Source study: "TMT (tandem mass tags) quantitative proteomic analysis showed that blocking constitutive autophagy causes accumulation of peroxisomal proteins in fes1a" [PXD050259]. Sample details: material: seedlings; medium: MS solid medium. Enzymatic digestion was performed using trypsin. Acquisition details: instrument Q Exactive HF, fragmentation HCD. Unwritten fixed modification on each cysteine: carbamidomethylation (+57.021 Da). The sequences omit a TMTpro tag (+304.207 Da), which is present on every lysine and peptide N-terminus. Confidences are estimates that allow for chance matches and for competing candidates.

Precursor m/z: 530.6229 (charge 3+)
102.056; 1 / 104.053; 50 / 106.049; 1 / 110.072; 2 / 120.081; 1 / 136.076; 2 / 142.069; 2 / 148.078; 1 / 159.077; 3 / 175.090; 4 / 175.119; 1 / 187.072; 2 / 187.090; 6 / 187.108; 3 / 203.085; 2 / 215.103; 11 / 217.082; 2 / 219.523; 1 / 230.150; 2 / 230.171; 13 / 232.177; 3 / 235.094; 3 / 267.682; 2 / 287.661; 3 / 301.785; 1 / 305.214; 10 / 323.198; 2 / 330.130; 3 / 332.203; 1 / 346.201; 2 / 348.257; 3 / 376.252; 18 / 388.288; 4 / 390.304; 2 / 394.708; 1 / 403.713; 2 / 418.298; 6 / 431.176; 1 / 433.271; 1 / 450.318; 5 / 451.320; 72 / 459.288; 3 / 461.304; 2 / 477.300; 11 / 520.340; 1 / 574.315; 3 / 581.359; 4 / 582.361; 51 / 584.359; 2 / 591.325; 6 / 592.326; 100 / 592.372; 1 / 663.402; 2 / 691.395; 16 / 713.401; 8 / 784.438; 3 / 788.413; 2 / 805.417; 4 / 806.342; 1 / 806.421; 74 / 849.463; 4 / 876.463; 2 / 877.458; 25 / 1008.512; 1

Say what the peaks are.
y1 +K (451.32), y2 +M (582.36), y3 +M (713.40), y4 +A (784.44), b1 +A (376.25), b2 +T (477.30), b3 +D (592.33), b4 +V (691.40), b5 +D (806.42), b6 +A (877.46), b2-18 (459.29), b3-18 (574.32), b5-18 (788.41), a1 (348.26), a4 (663.40), a6 (849.46), int DA-28 (159.08), int AM-28 (175.09), int DA (187.07), int DV-28 (187.11), int AM (203.09), int DV (215.10), int TD (217.08), int DVD (330.13), int TDVD (431.18), immonium M (104.05), cleaved tag (305.21)

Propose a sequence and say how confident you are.
ATDVDAMMK (very high, 99%)

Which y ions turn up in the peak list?
y1, y2, y3 and y4.

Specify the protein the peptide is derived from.
3-oxoacyl-[acyl-carrier-protein] reductase, chloroplastic (At1g24360, P33207), residues 138 to 146 (other genes whose proteins hold it: 4).